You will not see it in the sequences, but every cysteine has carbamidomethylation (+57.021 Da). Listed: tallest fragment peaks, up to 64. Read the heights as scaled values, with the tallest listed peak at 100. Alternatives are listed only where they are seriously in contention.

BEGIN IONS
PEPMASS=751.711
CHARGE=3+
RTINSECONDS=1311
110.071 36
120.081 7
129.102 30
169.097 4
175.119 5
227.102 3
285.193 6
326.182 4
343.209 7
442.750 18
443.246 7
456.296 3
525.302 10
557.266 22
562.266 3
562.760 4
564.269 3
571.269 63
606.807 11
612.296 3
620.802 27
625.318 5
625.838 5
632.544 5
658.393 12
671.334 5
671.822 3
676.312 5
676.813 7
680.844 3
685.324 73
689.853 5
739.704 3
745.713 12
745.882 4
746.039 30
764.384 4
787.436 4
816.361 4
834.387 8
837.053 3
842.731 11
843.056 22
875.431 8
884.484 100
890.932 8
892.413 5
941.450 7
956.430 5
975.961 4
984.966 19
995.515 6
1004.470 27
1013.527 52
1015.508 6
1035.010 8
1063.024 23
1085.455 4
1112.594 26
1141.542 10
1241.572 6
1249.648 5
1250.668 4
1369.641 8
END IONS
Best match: KGVSTLCEEHVEPETTLPAR, probability 0.99
Mods: only the fixed ones; Formula: C95H157N27O34S; Matched intensity: 76%; Backbone bonds with an ion: 15 of 19; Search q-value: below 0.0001; Species: Homo sapiens; Neutral mass: 2252.111 Da
Fragment annotation: 884.484 y8, 685.324 b12++, 571.269 b10++, 1013.527 y9, 110.071 H immonium, 746.039 precursor-NH3+++, 1004.470 b9, 620.802 b11++, 1112.594 y10, 1063.024 y19++, 984.966 y17++, 442.750 y8++, 745.713 precursor-H2O+++, 658.393 y6, 1141.542 b10, 890.932 y15++, 834.387 y14++, 875.431 b8, 1369.641 b12, 343.209 y3, 676.813 b12-NH3++, 941.450 y16++, 995.515 y9-H2O, 285.193 b3, 175.119 y1, 1249.648 y11, 676.312 b12-H2O++, 689.853 y12++, 169.097 b2-NH3, 787.436 y7, 975.961 y17-H2O++, 562.760 b10-NH3++, 326.182 y3-NH3, 612.296 b11-NH3++, 562.266 b10-H2O++, 227.102 int. EP, 680.844 y12-H2O++, 456.296 y4

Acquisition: Sample from Homo sapiens. Sample details: material: cell lysate affinity pull-down. Digestion was done with trypsin. Note that the data were acquired on Q Exactive Plus with HCD fragmentation.